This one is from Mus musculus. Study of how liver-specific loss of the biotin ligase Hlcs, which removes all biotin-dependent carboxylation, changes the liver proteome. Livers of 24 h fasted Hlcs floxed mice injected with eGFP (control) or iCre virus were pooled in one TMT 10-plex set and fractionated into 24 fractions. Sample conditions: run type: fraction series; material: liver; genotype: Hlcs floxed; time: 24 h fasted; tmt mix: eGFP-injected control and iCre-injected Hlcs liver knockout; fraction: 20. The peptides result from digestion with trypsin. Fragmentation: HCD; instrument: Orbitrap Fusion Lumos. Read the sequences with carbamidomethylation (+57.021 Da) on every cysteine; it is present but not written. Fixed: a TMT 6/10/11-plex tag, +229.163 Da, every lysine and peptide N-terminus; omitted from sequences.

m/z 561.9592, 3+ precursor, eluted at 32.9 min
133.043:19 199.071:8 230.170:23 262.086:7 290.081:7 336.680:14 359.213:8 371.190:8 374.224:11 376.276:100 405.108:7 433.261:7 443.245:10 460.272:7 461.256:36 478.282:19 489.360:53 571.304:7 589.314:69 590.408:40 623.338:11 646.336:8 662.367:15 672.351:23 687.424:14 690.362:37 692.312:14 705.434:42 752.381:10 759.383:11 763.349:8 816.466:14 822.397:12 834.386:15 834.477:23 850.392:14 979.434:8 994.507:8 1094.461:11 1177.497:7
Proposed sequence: SGSQTCEDTLK (very high, 99%)
PTMs: only the fixed ones
Molecular formula: C63[13C]8H120N16[15N]2O26S
Matched intensity: 82%
Taxon: Mus musculus
Peptide ends: one end was not made by the enzyme
Labelled peaks: 133.043 imm C(cam), 230.170 intact tag, 262.086 internal TC, 290.081 internal CE, 374.224 b2, 376.276 y1, 405.108 internal CED, 433.261 a3, 443.245 b3-H2O, 461.256 b3, 489.360 y2, 571.304 b4-H2O, 589.314 b4, 590.408 y3, 662.367 a5, 672.351 b5-H2O, 687.424 y4-H2O, 690.362 b5, 705.434 y4, 816.466 y5-H2O, 822.397 a6, 834.477 y5, 850.392 b6, 979.434 b7, 994.507 y6, 1094.461 b8, 1177.497 b9-H2O